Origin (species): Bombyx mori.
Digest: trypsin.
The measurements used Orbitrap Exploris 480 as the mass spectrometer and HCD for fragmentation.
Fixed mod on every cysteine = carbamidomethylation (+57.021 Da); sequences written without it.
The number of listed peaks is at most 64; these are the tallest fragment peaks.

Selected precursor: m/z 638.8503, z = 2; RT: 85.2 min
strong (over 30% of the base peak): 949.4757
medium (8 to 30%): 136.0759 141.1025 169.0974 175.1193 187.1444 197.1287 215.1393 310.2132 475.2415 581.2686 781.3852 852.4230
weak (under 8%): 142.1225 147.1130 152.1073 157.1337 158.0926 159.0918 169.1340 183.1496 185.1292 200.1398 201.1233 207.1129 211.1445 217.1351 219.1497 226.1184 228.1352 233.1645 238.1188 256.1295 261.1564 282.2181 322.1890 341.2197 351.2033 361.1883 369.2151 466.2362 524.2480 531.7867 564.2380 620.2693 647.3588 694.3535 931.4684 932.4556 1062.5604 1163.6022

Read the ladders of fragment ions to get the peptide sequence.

The precursor ion (m/z 638.8503, charge 2+) has a neutral mass of 1275.686 Da.

y series, reading in from the C-terminus, initial value water plus a proton (19.018):
y1 175.1193: +156.1015 = R
y? 524.2480: +349.1287 = a gap consistent with W + Y
y? 581.2686: +57.0206 = G
y? 694.3535: +113.0849 = L/I
y? 781.3852: +87.0317 = S
y? 852.4230: +71.0378 = A
y? 949.4757: +97.0527 = P
y? 1062.5604: +113.0847 = L/I
y? 1163.6022: +101.0418 = T
Remainder from the last y ion to MH+: 113.09 = L/I

From these steps alone: LTLPASLG<gap 349.1287>R. L = Leu or Ile.

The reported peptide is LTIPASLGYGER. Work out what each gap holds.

- YGE: calculated 349.127, observed 349.1287
Its calculated mass is 1275.682 Da, and the precursor gives 1275.686.

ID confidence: 99%
Matched peaks: 136.0759: immonium Y, 141.1025: internal-PA-CO, 158.0926: y1-NH3, 169.0974: internal-PA, 175.1193: y1, 183.1496: internal-IP-CO, 187.1444: a2, 197.1287: b2-H2O, 201.1233: internal-SL, 211.1445: internal-IP, 215.1393: b2, 238.1188: internal-PAS-H2O, 256.1295: internal-PAS, 310.2132: b3-H2O, 369.2151: internal-IPAS, 466.2362: y9-H2O^2, 475.2415: y9^2, 524.2480: y4, 531.7867: y10^2, 564.2380: y5-NH3, 581.2686: y5, 694.3535: y6, 781.3852: y7, 852.4230: y8, 931.4684: y9-H2O, 932.4556: y9-NH3, 949.4757: y9, 1062.5604: y10, 1163.6022: y11